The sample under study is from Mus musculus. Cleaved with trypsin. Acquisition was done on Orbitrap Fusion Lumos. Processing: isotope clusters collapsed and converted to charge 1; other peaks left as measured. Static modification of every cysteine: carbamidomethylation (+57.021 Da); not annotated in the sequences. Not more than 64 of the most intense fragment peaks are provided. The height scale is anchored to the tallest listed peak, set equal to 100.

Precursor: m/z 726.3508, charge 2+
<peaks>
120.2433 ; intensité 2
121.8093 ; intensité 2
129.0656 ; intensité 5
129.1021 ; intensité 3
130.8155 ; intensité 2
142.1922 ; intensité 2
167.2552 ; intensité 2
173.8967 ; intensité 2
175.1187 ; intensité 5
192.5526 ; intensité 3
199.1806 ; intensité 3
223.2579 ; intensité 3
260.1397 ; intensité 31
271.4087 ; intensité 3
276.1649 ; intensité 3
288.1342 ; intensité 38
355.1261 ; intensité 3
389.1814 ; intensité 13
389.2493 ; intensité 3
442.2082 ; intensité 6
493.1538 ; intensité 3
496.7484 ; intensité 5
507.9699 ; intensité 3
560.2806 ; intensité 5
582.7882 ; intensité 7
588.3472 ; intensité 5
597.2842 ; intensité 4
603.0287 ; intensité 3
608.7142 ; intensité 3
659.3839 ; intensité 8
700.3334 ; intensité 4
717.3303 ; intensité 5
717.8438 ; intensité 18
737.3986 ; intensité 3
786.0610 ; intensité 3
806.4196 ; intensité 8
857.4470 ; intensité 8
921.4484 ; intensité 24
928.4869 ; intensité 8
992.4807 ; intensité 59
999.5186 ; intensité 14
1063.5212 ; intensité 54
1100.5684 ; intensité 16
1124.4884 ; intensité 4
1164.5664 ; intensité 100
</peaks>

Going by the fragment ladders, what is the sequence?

The precursor appears at m/z 726.3508 with charge 2+; its neutral mass is 1450.687 Da.

y series, C-terminal residue first, counted from water plus a proton (19.018):
y1 175.1187: +156.1009 = R
y2 276.1649: +101.0462 = T
y3 389.2493: +113.0844 = L/I
y5 588.3472: +199.0979 = possibly A + Q
y6 659.3839: +71.0367 = A
y7 806.4196: +147.0357 = M(+15.99)
y8 921.4484: +115.0288 = D
y9 992.4807: +71.0323 = A
y10 1063.5212: +71.0405 = A
y11 1164.5664: +101.0452 = T
MH+ minus the last y ion: 287.13 = possibly M + R, or T + W

b series, N-terminal end first, starting from the mass of a proton (1.007):
b2 288.1342: +287.1269 = possibly M + R, or T + W
b3 389.1814: +101.0472 = T

Sequence with mass gaps: <gap 287.1269>TAADM(+15.99)A<gap 199.0979>LTR. Read L as L or I.

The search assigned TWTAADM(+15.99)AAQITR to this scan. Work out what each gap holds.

TW weighs 287.127, for the gap of 287.1269.
AQ weighs 199.096, for the gap of 199.0979.
Peptide mass: 1450.687 Da (calculated).

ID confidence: 99%
Matched peaks:
1164.5664: y11
992.4807: y9
1063.5212: y10
288.1342: b2
260.1397: a2
921.4484: y8
717.8438: prec-17^2+
1100.5684: y11-64
999.5186: y10-64
389.1814: b3
857.4470: y8-64
806.4196: y7
659.3839: y6
928.4869: y9-64
582.7882: y11^2+
442.2082: b4-18
588.3472: y5
496.7484: y9^2+
175.1187: y1
276.1649: y2
389.2493: y3